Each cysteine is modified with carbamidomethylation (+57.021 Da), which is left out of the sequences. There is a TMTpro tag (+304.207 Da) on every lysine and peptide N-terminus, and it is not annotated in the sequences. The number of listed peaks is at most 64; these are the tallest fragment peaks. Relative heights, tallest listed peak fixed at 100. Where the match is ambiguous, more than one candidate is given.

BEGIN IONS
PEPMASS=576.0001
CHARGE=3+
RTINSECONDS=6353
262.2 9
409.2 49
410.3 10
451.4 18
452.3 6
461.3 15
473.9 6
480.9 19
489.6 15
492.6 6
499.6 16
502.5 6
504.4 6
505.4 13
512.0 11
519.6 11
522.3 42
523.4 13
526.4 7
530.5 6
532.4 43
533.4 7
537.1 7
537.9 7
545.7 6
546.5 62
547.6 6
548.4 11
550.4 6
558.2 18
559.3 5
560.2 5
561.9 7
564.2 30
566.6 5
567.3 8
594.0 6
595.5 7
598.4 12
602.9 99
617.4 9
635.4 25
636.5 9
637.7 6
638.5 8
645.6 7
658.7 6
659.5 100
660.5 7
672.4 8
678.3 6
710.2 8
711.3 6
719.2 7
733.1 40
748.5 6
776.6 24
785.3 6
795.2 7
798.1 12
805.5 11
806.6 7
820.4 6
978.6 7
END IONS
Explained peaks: y2 = 262.2, y3 = 409.2, y3 iso1 = 410.3, b5++ = 461.3, b6-H2O++ = 480.9, b6++ = 489.6, y4-H2O = 504.4, y4-NH3 = 505.4, y4 = 522.3, y4 iso1 = 523.4, b7++ = 546.5, a2 = 564.2, b8++ = 602.9, y5-H2O = 617.4, y5 = 635.4, y5 iso1 = 636.5, b9++ = 659.5, b10++ = 733.1, y6 = 748.5, b11++ = 776.6, y7 = 805.5, y7 iso1 = 806.6, b4 = 820.4, b6 = 978.6
Best candidate: TWDLTGLLLFSR
Chance of being right: 0.99
Modified residues: only the fixed ones
Chemical formula: C75[13C]7H129N17[15N]2O21
Calculated monoisotopic mass: 1724.9786 Da
Explained intensity: 64%
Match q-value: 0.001
Source protein: Contactin-associated protein 1 (CNTNAP1, P78357)
Taxon: Homo sapiens
Measured neutral mass: 1724.978 Da

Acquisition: The sample was obtained from Homo sapiens. Sample details: material: retina (macular punch inferior to fovea); mixed in multiplex: post-mortem interval 12 h and 18 h, 7 donors; fraction: high pH fraction 40% acetonitrile. The proteins had been digested by trypsin. Recorded with CID fragmentation (instrument: Orbitrap Eclipse). Fragment tolerance: 0.5 m/z.